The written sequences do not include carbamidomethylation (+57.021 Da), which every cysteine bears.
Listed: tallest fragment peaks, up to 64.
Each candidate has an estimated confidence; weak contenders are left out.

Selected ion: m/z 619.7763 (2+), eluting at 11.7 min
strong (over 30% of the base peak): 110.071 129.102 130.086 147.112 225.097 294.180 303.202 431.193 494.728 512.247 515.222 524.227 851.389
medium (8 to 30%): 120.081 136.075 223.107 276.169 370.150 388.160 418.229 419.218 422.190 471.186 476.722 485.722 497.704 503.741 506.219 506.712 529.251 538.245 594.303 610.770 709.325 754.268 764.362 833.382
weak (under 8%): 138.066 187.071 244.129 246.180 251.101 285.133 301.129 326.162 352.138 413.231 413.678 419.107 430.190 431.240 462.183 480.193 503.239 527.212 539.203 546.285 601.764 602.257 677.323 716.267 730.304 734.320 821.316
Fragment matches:
147.112,y1 +K
246.180,y2 +V
303.202,y3 +G
418.229,y4 +N[+0.9840]
546.285,y5 +Q
677.323,y6 +M
764.362,y7 +S
851.389,y8 +S
494.728,y9^2 +H
538.245,y10^2 +S
251.101,b2 +YS
388.160,b3 +H
821.316,b7
129.102,y1-H2O
130.086,y1-NH3
833.382,y8-H2O
485.722,y9-H2O^2
370.150,b3-H2O
223.107,a2
610.770,prec-H2O^2
225.097,int(SH)
110.071,Imm-H
136.075,Imm-Y
Interpretation: YSHSSMQN[+0.9840]GVK
Estimated confidence: secure, 99%
Molecular formula: C51H79N15O19S
Monoisotopic mass: 1237.5397 Da
Share of listed intensity explained: 52%
Bonds covered: 10 of 10
Organism: Homo sapiens
Measured neutral mass: 1237.538 Da

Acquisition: Sample species: Homo sapiens. Sample details: strain: K562; treatment: none (nuclear proteome); extract: nuclear extract, FASP digest; method: label-free, SAX fractionation; fraction: SAX pH 8. Proteolytic enzyme: trypsin. Tandem mass spectra were obtained by HCD.